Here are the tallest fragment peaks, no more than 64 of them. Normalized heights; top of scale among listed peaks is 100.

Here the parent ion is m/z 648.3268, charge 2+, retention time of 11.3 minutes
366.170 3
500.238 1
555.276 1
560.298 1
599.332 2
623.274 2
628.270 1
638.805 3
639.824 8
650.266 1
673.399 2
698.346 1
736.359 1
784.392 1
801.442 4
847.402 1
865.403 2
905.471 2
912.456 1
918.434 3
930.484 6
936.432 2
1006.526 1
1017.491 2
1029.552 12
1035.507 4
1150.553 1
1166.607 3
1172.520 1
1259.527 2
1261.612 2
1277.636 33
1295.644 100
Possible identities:
1. EHVEQLEAVNK (99%)
Calculated monoisotopic mass: 1294.6517 Da; Precursor error: -9.8 ppm; Explained intensity: 73%; From protein: E3 ubiquitin protein ligase (PDIGIT_LOCUS6307, A0A9W4UDB4); Residues: 286-296; Measured neutral mass: 1294.639 Da
Fragment annotation:
m/z 366.170: b3
m/z 560.298: y5
m/z 623.274: b5
m/z 639.824: prec-17^2
m/z 736.359: b6
m/z 801.442: y7
m/z 847.402: b7-18
m/z 865.403: b7
m/z 918.434: b8-18
m/z 930.484: y8
m/z 936.432: b8
m/z 1017.491: b9-18
m/z 1029.552: y9
m/z 1035.507: b9
m/z 1166.607: y10
m/z 1295.644: prec

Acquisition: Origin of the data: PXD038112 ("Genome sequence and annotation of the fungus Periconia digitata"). The sample is from Periconia digitata. The proteins were cleaved with trypsin. The instrument in this experiment was timsTOF Pro.